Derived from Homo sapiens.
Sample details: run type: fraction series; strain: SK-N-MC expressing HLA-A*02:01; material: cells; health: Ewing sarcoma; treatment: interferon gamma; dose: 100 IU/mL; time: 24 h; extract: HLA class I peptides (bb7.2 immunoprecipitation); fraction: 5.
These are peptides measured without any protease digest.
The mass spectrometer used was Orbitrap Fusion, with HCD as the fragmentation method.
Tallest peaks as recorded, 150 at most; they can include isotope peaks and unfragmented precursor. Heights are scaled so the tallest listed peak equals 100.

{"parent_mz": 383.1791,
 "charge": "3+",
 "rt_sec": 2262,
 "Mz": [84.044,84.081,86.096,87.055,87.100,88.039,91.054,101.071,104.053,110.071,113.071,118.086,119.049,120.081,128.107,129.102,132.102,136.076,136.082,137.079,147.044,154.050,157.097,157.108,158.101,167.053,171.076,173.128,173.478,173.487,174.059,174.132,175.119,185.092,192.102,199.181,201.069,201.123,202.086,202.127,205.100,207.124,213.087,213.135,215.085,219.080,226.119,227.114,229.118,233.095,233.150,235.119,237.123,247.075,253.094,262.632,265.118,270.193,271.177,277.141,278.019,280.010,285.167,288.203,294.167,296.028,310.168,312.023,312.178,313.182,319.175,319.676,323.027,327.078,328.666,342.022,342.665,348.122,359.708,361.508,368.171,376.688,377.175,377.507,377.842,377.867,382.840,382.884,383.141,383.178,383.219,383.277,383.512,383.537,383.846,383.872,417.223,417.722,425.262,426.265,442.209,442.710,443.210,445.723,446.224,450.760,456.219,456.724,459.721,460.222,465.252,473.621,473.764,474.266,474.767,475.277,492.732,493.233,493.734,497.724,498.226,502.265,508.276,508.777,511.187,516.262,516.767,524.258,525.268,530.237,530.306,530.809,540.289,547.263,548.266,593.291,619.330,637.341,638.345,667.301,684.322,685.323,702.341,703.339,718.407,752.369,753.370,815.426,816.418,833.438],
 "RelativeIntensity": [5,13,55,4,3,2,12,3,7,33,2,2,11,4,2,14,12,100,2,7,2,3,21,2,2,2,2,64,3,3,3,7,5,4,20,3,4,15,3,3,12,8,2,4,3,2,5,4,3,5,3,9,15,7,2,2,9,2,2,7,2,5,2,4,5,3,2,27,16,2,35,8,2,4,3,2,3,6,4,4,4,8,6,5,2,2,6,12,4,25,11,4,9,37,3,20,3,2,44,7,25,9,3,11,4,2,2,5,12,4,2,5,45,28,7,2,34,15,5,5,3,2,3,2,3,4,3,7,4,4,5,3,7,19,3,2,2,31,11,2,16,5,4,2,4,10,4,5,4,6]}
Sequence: YTMDPDHRL
How sure: 99%
Molecular formula: C49H74N14O16S | Calculated monoisotopic mass: 1146.5128 Da | Mass error: +2.3 ppm | Explained intensity: 47% | Bonds covered: 8 of 8 | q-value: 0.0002 | Protein: AP-3 complex subunit beta-1 (AP3B1, O00203) | Order not shown by the fragments: none
Assigned peaks: 136.076 imm. Y, 86.096 imm. L/I, 425.262 y3, 319.175 y5^2, 492.732 y8^2, 110.071 imm. H, 637.341 y5, 383.178 parent^3, 442.209 y7^2, 493.233 y8^2 iso1, 237.123 a2, 205.100 TM-CO internal, 132.102 y1, 638.345 y5 iso1, 752.369 y6, 442.710 y7^2 iso1, 265.118 b2, 383.512 parent^3 iso1, 376.688 y6^2, 319.676 y5^2 iso1, 540.289 y4, 426.265 y3 iso1, 104.053 imm. M, 137.079 imm. Y iso1, 247.075 MD internal, 377.175 parent-H2O^3, 348.122 TMD internal, 294.167 HR internal, 233.095 TM internal, 377.507 parent-H2O^3 iso1, 493.734 y8^2 iso2, 185.092 DP-CO internal, 213.135 y3^2, 288.203 y2, 368.171 y6-NH3^2, 753.370 y6 iso1, 87.100 imm. L/I iso1, 383.846 parent^3 iso2, 215.085 TM-H2O internal, 511.187 b4, 443.210 y7^2 iso2, 253.094 DH internal, 88.039 imm. D, 271.177 y2-NH3, 213.087 DP internal, 619.330 y5-H2O, 219.080 MD-CO internal, 377.842 parent-H2O^3 iso2, 270.193 y2-H2O, 310.168 y5-H2O^2